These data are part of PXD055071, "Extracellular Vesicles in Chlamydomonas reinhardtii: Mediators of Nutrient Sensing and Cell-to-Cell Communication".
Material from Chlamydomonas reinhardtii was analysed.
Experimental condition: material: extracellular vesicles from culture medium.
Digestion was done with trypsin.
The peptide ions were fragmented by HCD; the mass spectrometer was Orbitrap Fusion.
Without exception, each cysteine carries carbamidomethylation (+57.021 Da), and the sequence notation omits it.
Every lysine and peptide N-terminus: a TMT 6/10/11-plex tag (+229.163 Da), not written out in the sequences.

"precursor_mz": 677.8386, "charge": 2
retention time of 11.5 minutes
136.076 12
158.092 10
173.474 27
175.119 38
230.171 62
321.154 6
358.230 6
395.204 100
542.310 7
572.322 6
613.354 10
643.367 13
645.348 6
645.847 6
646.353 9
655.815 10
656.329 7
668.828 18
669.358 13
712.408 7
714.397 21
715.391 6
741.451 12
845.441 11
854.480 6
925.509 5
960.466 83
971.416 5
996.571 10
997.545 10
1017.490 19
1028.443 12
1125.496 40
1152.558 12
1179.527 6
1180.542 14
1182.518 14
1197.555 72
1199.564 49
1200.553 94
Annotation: 175.119: y1 +R, 395.204: y3 +GY, 971.416: y9, 1028.443: y10 +G, 542.310: b4, 613.354: b5 +A, 714.397: b6 +T, 845.441: b7 +M, 960.466: b8 +D, 1017.490: b9 +G, 1180.542: b10 +Y, 158.092: y1-NH3, 321.154: y2-NH3, 1152.558: a10, 668.828: parent-H2O^2, 136.076: immonium Y, 230.171: intact tag
Peptide call: PGGTATMDGYR
Confidence: 99%
Lower-ranked matches: none
Theoretical neutral mass: 1353.6550 Da; Precursor error: +5.6 ppm; Backbone bonds with an ion: 9 of 10; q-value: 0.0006; Measured neutral mass: 1353.663 Da; Order not shown by the fragments: G3-T4